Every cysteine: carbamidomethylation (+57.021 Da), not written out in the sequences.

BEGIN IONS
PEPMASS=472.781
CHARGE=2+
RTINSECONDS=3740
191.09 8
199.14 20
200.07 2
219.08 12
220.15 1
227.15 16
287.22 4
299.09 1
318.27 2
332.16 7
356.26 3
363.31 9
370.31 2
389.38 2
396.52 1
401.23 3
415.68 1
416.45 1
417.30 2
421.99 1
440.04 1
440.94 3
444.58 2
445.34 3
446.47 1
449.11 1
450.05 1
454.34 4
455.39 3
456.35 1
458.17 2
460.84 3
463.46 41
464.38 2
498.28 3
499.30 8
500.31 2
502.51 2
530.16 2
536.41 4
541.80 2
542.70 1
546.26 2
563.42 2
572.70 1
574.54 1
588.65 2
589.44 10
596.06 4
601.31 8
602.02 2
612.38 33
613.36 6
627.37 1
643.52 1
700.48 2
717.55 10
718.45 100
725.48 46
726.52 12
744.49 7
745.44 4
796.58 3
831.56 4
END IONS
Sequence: LIESLAYK[Label:13C(6)15N(2)]
ID confidence: 0.99
Modifications: a heavy SILAC label on K8
Molecular formula: C38[13C]6H73N7[15N]2O13
Intensity explained: 43%
Protein: RNA polymerase sigma factor (sigB, A0A0H3K9K0)
Organism: Staphylococcus aureus
Observed mass: 943.547 Da
Ions assigned: 589.44 y5; 718.45 y6; 831.56 y7; 227.15 b2; 356.26 b3; 700.48 y6-H2O; 199.14 a2; 463.46 p-H2O++

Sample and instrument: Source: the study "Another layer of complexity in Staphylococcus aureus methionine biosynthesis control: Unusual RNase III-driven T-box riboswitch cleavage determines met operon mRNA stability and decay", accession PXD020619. The origin of the sample is Staphylococcus aureus subsp. aureus str. Newman. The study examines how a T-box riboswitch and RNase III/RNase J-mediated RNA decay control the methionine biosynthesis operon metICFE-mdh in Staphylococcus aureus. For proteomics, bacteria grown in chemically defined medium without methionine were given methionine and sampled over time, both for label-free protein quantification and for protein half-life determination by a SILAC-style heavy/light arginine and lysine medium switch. Digestion protease: trypsin. Fragmentation used: CID. Fragment tolerance: 0.5 m/z.